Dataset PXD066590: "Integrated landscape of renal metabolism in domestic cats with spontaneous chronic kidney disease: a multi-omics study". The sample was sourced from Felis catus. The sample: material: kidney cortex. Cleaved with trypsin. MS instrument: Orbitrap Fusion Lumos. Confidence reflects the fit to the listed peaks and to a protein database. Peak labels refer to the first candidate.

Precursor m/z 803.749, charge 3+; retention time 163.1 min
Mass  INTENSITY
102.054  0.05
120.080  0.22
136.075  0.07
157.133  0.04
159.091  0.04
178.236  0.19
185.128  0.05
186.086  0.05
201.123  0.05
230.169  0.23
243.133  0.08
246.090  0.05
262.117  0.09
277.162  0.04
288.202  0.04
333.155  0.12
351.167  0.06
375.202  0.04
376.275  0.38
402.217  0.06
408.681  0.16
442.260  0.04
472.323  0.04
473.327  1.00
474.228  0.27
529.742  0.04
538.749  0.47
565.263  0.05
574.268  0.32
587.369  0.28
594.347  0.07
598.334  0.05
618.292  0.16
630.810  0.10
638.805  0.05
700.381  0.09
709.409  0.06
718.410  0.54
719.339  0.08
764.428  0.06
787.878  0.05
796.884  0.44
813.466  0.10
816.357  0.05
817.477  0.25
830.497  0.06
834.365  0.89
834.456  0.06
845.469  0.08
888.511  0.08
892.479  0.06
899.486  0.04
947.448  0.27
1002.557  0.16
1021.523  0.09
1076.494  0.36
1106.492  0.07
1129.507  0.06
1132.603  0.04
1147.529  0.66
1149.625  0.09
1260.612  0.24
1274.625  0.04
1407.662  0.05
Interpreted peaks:
mz,ion
376.28,y1
473.33,y2
587.37,y3
718.41,y4
817.48,y5
888.51,y6
1002.56,y7
1149.63,y8
402.22,b2
618.29,b4
719.34,b5
834.37,b6
947.45,b7
1076.49,b8
1147.53,b9
1260.61,b10
1132.60,y8-NH3
816.36,b6-H2O
1129.51,b9-H2O
157.13,int. AL-CO
185.13,int. AL
186.09,int. NA
243.13,int. LE
246.09,int. MN
262.12,int. FN
333.16,int. FNA
375.20,int. LFN
102.05,immonium E
120.08,immonium F
230.17,whole tag
Assignment: [TMT6plex]-GDSETDLEALFNAVMNPK[TMT6plex]
Conf.: 99%
Close rivals: none close
Explained intensity: 65% | Source protein: WW domain-containing protein (YAP1, A0ABI7YEP7) | Location: 56-73 | Species: Felis catus | Observed mass: 2408.225 Da | Order taken from the database: G1-D2, S3-E4